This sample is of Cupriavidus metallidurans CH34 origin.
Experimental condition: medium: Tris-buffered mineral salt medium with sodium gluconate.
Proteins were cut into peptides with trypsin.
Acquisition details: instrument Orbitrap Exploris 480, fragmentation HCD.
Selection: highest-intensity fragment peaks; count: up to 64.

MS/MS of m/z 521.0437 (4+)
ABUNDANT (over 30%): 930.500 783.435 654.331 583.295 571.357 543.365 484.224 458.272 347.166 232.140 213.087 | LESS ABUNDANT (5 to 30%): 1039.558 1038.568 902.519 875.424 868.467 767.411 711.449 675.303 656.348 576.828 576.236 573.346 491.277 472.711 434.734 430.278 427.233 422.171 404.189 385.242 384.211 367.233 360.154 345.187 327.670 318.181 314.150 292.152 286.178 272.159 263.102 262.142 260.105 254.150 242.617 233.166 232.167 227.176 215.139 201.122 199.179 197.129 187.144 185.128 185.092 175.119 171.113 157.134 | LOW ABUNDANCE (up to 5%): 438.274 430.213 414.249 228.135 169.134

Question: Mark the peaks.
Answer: [(175.119, "y1"), (232.140, "y2"), (347.166, "y3"), (484.224, "y4"), (242.617, "y4 2+"), (583.295, "y5"), (292.152, "y5 2+"), (654.331, "y6"), (327.670, "y6 2+"), (767.411, "y7"), (384.211, "y7 2+"), (868.467, "y8"), (434.734, "y8 2+"), (491.277, "y9 2+"), (1038.568, "y10"), (345.187, "b3"), (458.272, "b4"), (571.357, "b5"), (286.178, "b5 2+"), (783.435, "b7"), (930.500, "b8"), (430.278, "a4"), (543.365, "a5"), (157.134, "IA-CO internal"), (171.113, "IG internal"), (185.092, "PD-CO internal"), (185.128, "IA internal"), (187.144, "TI-CO internal"), (197.129, "TI-H2O internal"), (199.179, "IL-CO internal"), (213.087, "PD internal"), (215.139, "TI internal"), (227.176, "IL internal"), (254.150, "GLT-H2O internal"), (263.102, "DF internal"), (272.159, "GLT internal"), (318.181, "FIG internal"), (360.154, "PDF internal"), (385.242, "IGLT internal")]

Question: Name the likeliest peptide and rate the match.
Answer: RSTILPDFIGLTIAVHN(deam)GR (confidence 99%)

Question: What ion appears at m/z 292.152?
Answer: m/z 292.152, ion y5 2+, the last 5 residues (VHNGR), charge 2+.